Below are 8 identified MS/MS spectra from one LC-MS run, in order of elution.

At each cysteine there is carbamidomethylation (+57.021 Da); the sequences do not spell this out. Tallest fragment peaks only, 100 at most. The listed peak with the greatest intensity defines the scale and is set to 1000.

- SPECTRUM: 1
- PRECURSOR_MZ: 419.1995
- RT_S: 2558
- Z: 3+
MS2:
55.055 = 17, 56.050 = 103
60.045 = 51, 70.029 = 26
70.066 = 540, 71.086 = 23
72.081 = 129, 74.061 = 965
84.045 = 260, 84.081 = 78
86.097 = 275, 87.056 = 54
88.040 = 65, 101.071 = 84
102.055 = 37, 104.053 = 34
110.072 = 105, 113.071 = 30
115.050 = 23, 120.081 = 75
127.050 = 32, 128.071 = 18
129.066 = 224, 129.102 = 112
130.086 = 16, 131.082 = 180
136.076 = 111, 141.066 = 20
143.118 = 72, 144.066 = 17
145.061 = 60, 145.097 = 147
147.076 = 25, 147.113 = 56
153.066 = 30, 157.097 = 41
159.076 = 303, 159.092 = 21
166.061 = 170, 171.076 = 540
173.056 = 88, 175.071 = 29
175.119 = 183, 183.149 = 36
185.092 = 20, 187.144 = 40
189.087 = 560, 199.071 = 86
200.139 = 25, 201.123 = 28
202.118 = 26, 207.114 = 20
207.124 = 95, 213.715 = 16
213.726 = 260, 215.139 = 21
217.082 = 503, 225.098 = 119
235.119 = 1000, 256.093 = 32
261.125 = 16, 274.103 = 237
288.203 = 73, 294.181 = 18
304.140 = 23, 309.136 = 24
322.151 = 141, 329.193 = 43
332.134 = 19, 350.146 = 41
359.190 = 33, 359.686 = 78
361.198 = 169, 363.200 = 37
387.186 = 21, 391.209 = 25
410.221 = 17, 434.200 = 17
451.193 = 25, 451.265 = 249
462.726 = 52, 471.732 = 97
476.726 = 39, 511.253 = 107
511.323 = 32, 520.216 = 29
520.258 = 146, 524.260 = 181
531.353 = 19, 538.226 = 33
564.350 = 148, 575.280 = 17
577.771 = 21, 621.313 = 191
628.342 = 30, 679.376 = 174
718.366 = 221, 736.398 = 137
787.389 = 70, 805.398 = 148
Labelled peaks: y1 +R 175.12, y2 +W 361.20, y3 +Y 524.26, y4 +P 621.31, y5 +P 718.37, y5++ 359.69, y6 +S 805.40, y7++ +H 471.73, y8++ +P 520.26, y9++ +D 577.77, b2 +TD 217.08, b4 +PH 451.19, b5 +S 538.23, y6-H2O 787.39, y7-H2O++ 462.73, y8-H2O++ 511.25, b2-H2O 199.07, b5-H2O 520.22, b6-H2O++ 309.14, a1 74.06, a2 189.09, internal SP-CO 157.10, internal SP 185.09, internal PH-CO 207.12, internal HS 225.10, internal PH 235.12, internal PY 261.13, internal PHS-H2O 304.14, internal PHS 322.15, internal DPH 350.15, imm S 60.05, imm P 70.07, imm D 88.04, imm H 110.07, imm Y 136.08, imm W 159.09
Candidate: TDPHSPPYWR, 99%
PTMs: none; Precursor error: -1.2 ppm; Backbone bonds with an ion: 9 of 9; Source protein: Endothelin-converting enzyme (CNAG_03935, J9VP38); Neutral mass: 1254.577 Da

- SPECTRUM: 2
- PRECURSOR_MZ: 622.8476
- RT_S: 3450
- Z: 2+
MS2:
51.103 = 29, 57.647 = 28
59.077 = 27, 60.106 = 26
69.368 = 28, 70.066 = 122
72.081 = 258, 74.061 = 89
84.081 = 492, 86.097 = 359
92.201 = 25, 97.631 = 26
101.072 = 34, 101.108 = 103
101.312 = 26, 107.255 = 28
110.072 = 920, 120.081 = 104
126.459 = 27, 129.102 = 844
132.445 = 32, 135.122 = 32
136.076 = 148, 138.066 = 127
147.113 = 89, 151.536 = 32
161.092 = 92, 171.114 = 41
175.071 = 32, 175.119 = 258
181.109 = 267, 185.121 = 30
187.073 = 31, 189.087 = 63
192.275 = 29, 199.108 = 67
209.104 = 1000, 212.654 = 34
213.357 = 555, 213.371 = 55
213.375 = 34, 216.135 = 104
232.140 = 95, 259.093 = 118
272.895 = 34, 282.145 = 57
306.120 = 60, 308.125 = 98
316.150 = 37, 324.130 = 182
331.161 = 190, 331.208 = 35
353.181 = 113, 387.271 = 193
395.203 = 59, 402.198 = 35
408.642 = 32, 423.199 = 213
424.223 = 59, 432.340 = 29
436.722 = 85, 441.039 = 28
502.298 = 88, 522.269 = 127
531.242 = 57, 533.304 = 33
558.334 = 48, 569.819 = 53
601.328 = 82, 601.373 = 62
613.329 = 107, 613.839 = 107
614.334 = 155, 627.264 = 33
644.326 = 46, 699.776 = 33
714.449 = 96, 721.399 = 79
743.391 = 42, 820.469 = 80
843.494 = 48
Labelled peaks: y1 +R 175.12, y3 +VI 387.27, y4 +D 502.30, y5 +V 601.37, y6 +L 714.45, y7 +E 843.49, b2 +KS 216.14, b3 +D 331.16, b4 +A 402.20, b5 +E 531.24, b6 +L 644.33, b7 +V 743.39, b2-NH3 199.11, a1 101.11, precursor-H2O++ 613.84, precursor-NH3++ 614.33, imm V 72.08, imm K-NH3 84.08, imm L/I 86.10
Candidate: KSDAELVDVIR, 99%
PTMs: none; Precursor error: +2.8 ppm; Backbone bonds with an ion: 8 of 10; Source protein: S-adenosylmethionine synthase (CNAG_00418, J9VGS7); Neutral mass: 1243.681 Da
Likely co-fragmented peptide: HADVVYNLVGR (2+, m/z 621.83): b2 209.10, y2 232.14, b3 324.13, y3 331.21, b4 423.20, b5 522.27, y5 558.33, y6 721.40, y7 820.47

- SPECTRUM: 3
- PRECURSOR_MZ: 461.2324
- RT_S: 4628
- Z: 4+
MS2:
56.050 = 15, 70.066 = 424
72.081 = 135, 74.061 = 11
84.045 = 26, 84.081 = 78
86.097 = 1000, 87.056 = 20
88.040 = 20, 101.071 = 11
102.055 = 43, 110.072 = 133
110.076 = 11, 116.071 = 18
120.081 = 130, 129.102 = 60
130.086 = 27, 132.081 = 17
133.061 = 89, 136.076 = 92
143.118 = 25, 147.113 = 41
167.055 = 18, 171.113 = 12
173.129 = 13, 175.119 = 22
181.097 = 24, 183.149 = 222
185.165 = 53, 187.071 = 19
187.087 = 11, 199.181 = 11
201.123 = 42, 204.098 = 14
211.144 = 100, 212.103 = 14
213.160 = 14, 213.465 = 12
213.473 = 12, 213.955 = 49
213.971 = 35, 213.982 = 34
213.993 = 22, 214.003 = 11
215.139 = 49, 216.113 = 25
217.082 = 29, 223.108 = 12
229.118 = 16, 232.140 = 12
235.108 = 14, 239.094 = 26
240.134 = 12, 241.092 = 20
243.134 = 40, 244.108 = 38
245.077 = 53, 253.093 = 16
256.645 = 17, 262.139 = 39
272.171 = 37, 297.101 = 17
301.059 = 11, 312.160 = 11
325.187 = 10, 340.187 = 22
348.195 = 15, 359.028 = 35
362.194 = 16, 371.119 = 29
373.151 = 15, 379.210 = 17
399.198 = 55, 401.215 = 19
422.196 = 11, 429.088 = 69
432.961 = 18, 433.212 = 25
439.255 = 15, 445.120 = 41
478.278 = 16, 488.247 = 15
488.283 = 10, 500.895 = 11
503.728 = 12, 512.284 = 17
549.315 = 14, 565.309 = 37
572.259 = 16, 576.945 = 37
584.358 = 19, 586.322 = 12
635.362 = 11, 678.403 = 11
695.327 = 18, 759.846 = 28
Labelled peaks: y1 +K 147.11, y1++ 74.06, y2 +D 262.14, y3 +H 399.20, y4 +L 512.28, y4++ 256.65, y7++ +SDE 422.20, y8++ +Y 503.73, y9++ +H 572.26, y11++ +VF 695.33, y12++ +E 759.85, y14+++ +PI 576.95, y14++++ 432.96, b2 +LP 211.14, y1-H2O 129.10, y1-NH3 130.09, y5-H2O++ 312.16, a2 183.15, internal EV-CO 201.12, internal IE-CO 215.14, internal DE-CO 217.08, internal EV 229.12, internal IE 243.13, internal DE 245.08, internal HD 253.09, internal PIE 340.19, internal PIEV 439.26, internal PIEVF 586.32, imm P 70.07, imm V 72.08, imm E-H2O 84.05, imm K-NH3 84.08, imm L/I 86.10, imm D 88.04, imm E 102.06, imm H 110.07, imm F 120.08, imm Y 136.08, y14++++ 13C 433.21
Candidate: LPIEVFHYSDELHDK, 99%
PTMs: none; Precursor error: +0.5 ppm; Backbone bonds with an ion: 11 of 14; Source protein: Alpha 1,2-mannosyltransferase (CNAG_06782, J9VFA1); Neutral mass: 1840.900 Da

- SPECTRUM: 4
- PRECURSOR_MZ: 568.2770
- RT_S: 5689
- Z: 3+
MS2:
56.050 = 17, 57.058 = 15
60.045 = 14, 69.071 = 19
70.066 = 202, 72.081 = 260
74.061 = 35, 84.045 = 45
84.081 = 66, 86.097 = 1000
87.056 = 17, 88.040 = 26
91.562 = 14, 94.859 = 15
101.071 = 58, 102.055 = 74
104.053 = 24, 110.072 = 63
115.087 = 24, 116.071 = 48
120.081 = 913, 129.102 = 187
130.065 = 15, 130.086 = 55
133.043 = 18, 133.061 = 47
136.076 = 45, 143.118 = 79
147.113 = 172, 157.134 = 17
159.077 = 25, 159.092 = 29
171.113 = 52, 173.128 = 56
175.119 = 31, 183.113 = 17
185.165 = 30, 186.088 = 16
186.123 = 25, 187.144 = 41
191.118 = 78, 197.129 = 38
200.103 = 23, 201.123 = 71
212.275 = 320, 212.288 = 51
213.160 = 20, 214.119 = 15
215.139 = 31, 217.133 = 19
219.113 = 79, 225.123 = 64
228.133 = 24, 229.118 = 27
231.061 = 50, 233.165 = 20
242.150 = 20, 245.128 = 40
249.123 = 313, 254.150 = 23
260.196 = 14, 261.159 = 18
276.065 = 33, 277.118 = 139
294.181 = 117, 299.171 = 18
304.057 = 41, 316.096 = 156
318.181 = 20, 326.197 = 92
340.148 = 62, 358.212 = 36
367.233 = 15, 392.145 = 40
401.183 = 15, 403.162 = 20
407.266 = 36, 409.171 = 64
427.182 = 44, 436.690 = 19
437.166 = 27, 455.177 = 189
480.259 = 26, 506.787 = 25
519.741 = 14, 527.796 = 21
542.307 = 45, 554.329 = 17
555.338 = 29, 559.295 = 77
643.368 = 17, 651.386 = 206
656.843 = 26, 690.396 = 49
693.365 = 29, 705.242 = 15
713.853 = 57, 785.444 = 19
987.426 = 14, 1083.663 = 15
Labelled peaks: y1 +K 147.11, y1++ 74.06, y2 +F 294.18, y3 +L 407.27, y4 +F 554.33, y5 +P 651.39, y5++ 326.20, y12++ 713.85, b2 +FE 277.12, b3 +D 392.15, y1-H2O 129.10, y1-NH3 130.09, a2 249.12, internal SL-CO 173.13, internal SL-H2O 183.11, internal SL 201.12, internal PF-CO 217.13, internal FL-CO 233.17, internal PF 245.13, internal FL 261.16, internal DC 276.07, internal LPF 358.21, imm S 60.05, imm P 70.07, imm E-H2O 84.05, imm K-NH3 84.08, imm L/I 86.10, imm D 88.04, imm E 102.06, imm F 120.08, imm C(cam) 133.04
Candidate: FEDCKDGSLPFLFK, 99%
PTMs: only the fixed ones; Precursor error: +1.1 ppm; Backbone bonds with an ion: 7 of 13; Source protein: Mannose-6-phosphate isomerase (CNAG_04312, J9VS07); Neutral mass: 1701.809 Da

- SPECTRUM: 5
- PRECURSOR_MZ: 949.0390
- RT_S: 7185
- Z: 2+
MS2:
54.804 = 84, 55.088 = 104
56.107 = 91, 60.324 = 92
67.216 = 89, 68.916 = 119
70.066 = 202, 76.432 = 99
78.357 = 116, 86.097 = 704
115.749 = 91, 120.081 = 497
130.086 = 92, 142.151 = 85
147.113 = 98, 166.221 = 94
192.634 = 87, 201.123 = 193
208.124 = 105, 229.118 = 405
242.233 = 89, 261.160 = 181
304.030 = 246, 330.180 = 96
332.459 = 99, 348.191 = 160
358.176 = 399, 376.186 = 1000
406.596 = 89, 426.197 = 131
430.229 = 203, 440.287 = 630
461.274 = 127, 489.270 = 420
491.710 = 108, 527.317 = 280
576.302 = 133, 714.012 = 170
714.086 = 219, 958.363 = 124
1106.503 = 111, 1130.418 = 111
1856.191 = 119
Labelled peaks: y1 +K 147.11, y4 +PPV 440.29, y5 +S 527.32, b2 +EV 229.12, b3 +F 376.19, b4 +L 489.27, b5 +S 576.30, y1-NH3 130.09, b3-H2O 358.18, a2 201.12, a3 348.19, a4 461.27, internal FL 261.16, imm P 70.07, imm L/I 86.10, imm F 120.08
Candidate: EVFLSQPTLIELSPPVK, 90%
PTMs: none; Precursor error: +1.4 ppm; Backbone bonds with an ion: 7 of 16; Source protein: Serine/threonine-protein phosphatase (CNAG_03673, J9VGB0); Neutral mass: 1896.063 Da

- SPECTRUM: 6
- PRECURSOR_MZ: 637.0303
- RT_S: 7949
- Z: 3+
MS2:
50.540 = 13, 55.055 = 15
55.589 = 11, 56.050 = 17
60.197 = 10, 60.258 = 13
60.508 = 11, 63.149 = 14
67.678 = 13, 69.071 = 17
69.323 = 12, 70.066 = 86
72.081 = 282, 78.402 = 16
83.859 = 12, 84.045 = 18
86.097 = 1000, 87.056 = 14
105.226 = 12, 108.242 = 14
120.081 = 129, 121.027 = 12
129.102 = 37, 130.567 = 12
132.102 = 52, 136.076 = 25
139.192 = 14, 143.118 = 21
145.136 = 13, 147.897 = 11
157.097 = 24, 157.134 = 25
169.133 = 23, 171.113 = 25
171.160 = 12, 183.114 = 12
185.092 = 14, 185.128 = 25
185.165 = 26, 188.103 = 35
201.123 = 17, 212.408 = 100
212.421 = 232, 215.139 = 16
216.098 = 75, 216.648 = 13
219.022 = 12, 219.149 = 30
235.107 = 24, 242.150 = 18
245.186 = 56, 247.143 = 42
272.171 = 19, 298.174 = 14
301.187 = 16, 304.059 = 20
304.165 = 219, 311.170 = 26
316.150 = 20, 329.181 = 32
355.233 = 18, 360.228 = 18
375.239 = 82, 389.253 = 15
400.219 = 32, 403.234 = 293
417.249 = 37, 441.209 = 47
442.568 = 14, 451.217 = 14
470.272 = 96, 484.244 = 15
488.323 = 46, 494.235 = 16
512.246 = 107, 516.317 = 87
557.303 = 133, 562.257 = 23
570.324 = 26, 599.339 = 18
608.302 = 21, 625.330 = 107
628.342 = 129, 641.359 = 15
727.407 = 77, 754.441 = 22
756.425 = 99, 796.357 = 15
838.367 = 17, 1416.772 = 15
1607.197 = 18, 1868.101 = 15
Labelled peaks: y2 +PR 272.17, y4 +PT 470.27, y5 +S 557.30, y6 +A 628.34, y7 +V 727.41, b2 +NT 216.10, b3 +L 329.18, b4 +A 400.22, b6 +GI 570.32, b7 +A 641.36, b8 +I 754.44, b3-H2O 311.17, a1 87.06, a2 188.10, a3 301.19, internal GI-CO 143.12, internal SP-CO 157.10, internal LA-CO 157.13, internal GI 171.11, internal IS-H2O 183.11, internal SP 185.09, internal LA 185.13, internal IS 201.12, internal TL 215.14, internal LAG 242.15, internal ISD 316.15, internal LAGI 355.23, imm P 70.07, imm V 72.08, imm L/I 86.10
Candidate: NTLAGIAIISDIVASPTPR, 99%
PTMs: none; Precursor error: +0.5 ppm; Backbone bonds with an ion: 11 of 18; Source protein: Hydroxyethylthiazole kinase (CNAG_04230, J9VR92); Neutral mass: 1908.069 Da

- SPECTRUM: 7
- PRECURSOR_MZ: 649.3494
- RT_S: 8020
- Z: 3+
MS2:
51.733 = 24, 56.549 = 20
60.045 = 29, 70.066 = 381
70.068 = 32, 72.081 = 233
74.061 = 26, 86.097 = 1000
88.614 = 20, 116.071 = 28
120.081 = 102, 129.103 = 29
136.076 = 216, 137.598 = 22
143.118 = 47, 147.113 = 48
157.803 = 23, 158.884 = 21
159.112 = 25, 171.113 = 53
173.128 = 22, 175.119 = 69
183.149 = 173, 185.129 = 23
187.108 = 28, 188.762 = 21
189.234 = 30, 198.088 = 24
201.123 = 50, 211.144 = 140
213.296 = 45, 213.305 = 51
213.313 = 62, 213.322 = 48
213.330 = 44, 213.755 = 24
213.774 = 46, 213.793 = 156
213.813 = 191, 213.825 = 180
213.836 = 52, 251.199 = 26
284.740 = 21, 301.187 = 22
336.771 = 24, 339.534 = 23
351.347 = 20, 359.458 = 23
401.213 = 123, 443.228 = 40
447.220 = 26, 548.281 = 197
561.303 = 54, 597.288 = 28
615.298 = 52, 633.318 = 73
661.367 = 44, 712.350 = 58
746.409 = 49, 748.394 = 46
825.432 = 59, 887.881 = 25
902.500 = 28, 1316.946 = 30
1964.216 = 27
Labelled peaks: y1 +R 175.12, y3 +PE 401.21, y4 +F 548.28, y5 +L 661.37, y6 +S 748.39, y9++ +PIY 561.30, b2 +LG 171.11, b6 615.30, b7 +P 712.35, b8 +I 825.43, b6-H2O 597.29, a2 143.12, internal TV-CO 173.13, internal PI-CO 183.15, internal TV 201.12, internal PI 211.14, imm S 60.05, imm P 70.07, imm V 72.08, imm T 74.06, imm L/I 86.10, imm F 120.08, imm Y 136.08
Candidate: LGTVEDPIPIYSLFPER, 99%
PTMs: none; Precursor error: +3.4 ppm; Backbone bonds with an ion: 9 of 16; Source protein: Cytochrome c oxidase subunit 4, mitochondrial (CNAG_05132, J9VIZ5); Neutral mass: 1945.026 Da

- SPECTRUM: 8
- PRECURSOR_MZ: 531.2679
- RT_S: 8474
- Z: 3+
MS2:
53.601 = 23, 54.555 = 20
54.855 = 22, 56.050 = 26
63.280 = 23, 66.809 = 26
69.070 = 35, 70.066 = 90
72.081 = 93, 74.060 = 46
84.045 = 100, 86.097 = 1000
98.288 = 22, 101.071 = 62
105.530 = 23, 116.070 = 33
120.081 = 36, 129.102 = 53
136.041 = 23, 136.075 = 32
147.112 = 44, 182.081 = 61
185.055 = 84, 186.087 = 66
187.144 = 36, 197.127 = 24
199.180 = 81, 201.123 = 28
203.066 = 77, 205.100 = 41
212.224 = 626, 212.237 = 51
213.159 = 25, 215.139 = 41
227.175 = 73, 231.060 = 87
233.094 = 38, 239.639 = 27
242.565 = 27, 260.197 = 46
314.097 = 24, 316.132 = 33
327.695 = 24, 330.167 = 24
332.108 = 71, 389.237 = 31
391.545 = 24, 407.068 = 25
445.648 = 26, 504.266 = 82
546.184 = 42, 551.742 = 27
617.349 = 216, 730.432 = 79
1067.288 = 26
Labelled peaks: y1 +K 147.11, y1++ 74.06, y2 +L 260.20, y3 +E 389.24, y4 +D 504.27, y5 +I 617.35, y6 +I 730.43, b2 +DD 231.06, b3 +T 332.11, y1-H2O 129.10, b3-H2O 314.10, b5-H2O 546.18, a2 203.07, internal GQ 186.09, internal TL-CO 187.14, internal TL-H2O 197.13, internal II-CO 199.18, internal TM-CO 205.10, internal TL 215.14, internal II 227.18, internal TM 233.09, imm E-H2O 84.05, imm L/I 86.10, imm Q 101.07
Candidate: DDTMTLGQIIDELK, 99%
PTMs: none; Precursor error: +0.5 ppm; Backbone bonds with an ion: 8 of 13; Source protein: 2-oxoglutarate dehydrogenase, mitochondrial (CNAG_03674, J9VKN8); Neutral mass: 1590.782 Da

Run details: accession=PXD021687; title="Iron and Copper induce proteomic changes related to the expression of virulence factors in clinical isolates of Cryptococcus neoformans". The material is from Cryptococcus neoformans VNI. Sample details: strain: clinical isolate 2807 (VNI); material: cytoplasmic protein extract of yeast cells; medium: minimal medium. Digestion protease: trypsin. The mass spectrometer used for acquisition was Q Exactive HF.